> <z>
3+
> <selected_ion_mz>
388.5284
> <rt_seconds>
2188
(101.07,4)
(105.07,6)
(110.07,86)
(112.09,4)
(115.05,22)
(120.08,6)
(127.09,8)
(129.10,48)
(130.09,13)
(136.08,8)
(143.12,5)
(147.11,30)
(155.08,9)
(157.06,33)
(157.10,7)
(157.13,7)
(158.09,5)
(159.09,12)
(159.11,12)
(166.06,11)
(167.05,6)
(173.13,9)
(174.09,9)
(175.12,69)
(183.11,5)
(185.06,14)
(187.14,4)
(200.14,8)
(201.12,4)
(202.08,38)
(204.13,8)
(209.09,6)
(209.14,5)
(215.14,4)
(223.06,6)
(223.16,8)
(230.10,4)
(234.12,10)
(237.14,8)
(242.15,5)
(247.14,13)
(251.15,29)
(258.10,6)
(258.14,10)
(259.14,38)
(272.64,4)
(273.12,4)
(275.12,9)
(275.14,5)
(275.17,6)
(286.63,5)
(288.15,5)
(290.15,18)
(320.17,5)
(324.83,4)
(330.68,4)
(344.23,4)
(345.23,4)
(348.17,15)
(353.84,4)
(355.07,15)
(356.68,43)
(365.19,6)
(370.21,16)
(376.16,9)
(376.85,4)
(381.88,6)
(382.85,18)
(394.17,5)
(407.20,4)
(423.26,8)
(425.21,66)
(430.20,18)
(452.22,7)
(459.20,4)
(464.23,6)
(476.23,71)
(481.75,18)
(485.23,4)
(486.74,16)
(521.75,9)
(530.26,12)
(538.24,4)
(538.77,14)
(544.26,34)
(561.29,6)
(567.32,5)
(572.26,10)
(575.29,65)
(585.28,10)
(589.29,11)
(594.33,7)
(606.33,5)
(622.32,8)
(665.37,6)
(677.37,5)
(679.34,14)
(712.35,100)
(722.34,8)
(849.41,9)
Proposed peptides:
1. SNLHHVWDR: 99%
PTMs: none | Error: +0.2 ppm | Share of listed intensity explained: 56% | Bonds covered: 8 of 8 | Neutral mass: 1162.563 Da | Residues whose order the peaks leave open: none
Fragment ions:
y1 175.12
y2 290.15
y3 476.23
y4 575.29
y4^2 288.15
y5 712.35
y5^2 356.68
y6 849.41
y6^2 425.21
y7^2 481.75
y8^2 538.77
b2 202.08
b4 452.22
b5 589.29
y1-NH3 158.09
y2-NH3 273.12
y3-NH3 459.20
y3-NH3^2 230.10
y5-NH3^2 348.17
y8-NH3^2 530.26
b2-NH3 185.06
b5-NH3 572.26
b5-NH3^2 286.63
a2 174.09
a5 561.29
precursor-NH3^3 382.85
HV-CO internal 209.14
LH-CO internal 223.16
HV internal 237.14
LH internal 251.15
HH internal 275.12
NLH internal 365.19
HVWD internal 538.24
Imm-H 110.07
Imm-R-NH3 112.09
Imm-W 159.09

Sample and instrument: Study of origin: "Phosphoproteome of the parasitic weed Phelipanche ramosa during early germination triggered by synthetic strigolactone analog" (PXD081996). Sample conditions: organism: Phelipanche ramosa; material: seeds. The proteins had been digested by trypsin. Spectra were recorded on Orbitrap Exploris 240 using HCD fragmentation.